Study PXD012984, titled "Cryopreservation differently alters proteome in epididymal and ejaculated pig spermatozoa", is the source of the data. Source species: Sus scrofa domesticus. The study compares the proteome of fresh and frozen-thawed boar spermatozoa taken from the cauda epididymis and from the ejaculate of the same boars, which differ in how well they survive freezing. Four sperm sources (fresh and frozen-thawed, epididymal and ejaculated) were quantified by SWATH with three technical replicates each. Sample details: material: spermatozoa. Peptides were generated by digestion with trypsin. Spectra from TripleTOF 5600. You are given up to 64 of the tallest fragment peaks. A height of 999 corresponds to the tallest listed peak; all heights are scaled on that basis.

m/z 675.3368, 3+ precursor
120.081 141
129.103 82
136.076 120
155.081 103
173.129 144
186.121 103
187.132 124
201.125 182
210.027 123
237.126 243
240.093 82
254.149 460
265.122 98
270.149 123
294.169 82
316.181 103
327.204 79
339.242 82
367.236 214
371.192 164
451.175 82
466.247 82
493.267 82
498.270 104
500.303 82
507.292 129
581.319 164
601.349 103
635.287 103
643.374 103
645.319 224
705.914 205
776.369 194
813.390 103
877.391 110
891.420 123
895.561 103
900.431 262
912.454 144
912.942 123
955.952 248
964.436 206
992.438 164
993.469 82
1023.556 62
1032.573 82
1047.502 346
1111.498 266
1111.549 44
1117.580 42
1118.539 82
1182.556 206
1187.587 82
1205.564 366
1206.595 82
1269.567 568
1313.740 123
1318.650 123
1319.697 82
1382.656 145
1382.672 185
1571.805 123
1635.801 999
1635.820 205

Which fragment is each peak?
{"498.270": "y4", "645.319": "y5", "776.369": "y6", "877.391": "y7", "964.436": "y8", "1111.498": "y9", "1182.556": "y10", "1269.567": "y11", "635.287": "y11++", "1382.656": "y12", "1635.801": "y15", "912.454": "y17++", "955.952": "y18++", "201.125": "b2", "294.169": "y2-H2O", "581.319": "y5-CH4SO", "900.431": "y8-CH4SO", "1047.502": "y9-CH4SO", "1118.539": "y10-CH4SO", "1318.650": "y12-CH4SO", "1571.805": "y15-CH4SO", "270.149": "b3-H2O", "371.192": "b4-H2O", "173.129": "a2", "155.081": "int(PG)", "254.149": "int(PGV)", "367.236": "int(PGVI)", "120.081": "immonium F"}

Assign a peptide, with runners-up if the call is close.
LSSTPGVISAFSTMM[Oxidation]SVHR
Confidence in the match: 95%

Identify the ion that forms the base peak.
At m/z 1635.801 the ion is y15, which denotes the last 15 residues (PGVISAFSTMMSVHR), charge 1+.

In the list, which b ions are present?
b2.

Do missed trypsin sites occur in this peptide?
Missed cleavages: none.